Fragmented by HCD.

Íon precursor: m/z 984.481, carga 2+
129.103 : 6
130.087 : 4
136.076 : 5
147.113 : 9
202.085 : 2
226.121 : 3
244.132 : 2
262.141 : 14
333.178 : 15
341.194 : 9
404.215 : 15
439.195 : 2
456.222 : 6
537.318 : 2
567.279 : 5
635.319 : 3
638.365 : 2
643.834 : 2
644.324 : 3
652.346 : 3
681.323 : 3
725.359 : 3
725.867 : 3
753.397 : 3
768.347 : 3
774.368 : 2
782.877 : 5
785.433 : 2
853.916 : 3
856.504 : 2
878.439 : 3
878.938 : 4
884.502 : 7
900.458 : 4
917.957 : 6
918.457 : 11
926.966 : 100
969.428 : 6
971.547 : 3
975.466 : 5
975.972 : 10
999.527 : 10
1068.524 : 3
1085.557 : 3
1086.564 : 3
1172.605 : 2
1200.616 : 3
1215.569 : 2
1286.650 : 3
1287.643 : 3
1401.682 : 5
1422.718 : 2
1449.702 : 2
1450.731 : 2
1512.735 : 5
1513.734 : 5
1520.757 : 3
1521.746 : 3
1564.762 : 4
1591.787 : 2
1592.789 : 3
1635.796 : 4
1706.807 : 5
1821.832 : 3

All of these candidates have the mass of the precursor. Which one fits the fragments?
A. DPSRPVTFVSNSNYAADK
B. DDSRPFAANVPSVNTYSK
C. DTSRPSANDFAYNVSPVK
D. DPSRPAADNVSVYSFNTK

Answer: A
How many b and y ions does each candidate match? 28 for A, 3 for B, 3 for C and 6 for D.

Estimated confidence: 0.99
Peak labels: 926.966 (y17^2+), 333.178 (y3), 404.215 (y4), 262.141 (y2), 918.457 (y17-NH3^2+), 975.972 (p-NH3^2+), 999.527 (b9), 147.113 (y1), 341.194 (int. PSR), 969.428 (y9), 917.957 (y17-H2O^2+), 456.222 (b4), 129.103 (y1-H2O), 1513.734 (y14 13C), 567.279 (y5), 975.466 (p-H2O^2+), 1512.735 (y14), 1706.807 (b16), 782.877 (b14^2+), 1401.682 (b13), 136.076 (imm(Y)), 130.087 (y1-NH3), 900.458 (b8), 1635.796 (b15), 1564.762 (b14), 878.938 (y16^2+ 13C), 1287.643 (b12), 853.916 (b16^2+), 768.347 (y7), 1086.564 (b10), 652.346 (b6), 1821.832 (b17), 644.324 (b12^2+), 753.397 (b7), 635.319 (b6-NH3), 878.439 (y16^2+), 1200.616 (b11), 681.323 (y6), 537.318 (int. PSRPV), 202.085 (int. SN), 244.132 (y2-H2O), 774.368 (b14-NH3^2+), 1172.605 (a11), 638.365 (int. PSRPVT), 1215.569 (y11), 439.195 (b4-NH3)